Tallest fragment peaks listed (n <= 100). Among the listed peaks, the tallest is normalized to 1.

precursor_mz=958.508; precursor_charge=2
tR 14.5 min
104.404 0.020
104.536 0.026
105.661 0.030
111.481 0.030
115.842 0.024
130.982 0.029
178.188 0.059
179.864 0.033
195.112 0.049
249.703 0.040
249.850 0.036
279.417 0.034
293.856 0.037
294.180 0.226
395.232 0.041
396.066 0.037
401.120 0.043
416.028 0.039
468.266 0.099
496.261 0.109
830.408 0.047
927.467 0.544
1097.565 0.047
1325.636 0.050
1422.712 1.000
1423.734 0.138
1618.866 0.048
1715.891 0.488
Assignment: SLPPVPPMGLPPPQEFGR
Probability correct: 90%
PTMs: none | Formula: C89H138N22O23S | Monoisotopic mass: 1915.0026 Da | Matched intensity: 76% | Cleavages seen: 7 of 17 | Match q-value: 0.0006
Fragment matches: internal PP 195.11, internal PPV 294.18, b4+ 395.23, internal PPMGL 496.26, y7+ 830.41, y8+ 927.47, y10+ 1097.57, y13+ 1422.71, y15+ 1618.87, y16+ 1715.89

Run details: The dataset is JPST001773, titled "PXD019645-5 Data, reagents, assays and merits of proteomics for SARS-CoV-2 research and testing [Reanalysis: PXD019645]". Proteins were cut into peptides with trypsin. Spectrometer: Orbitrap Fusion Lumos.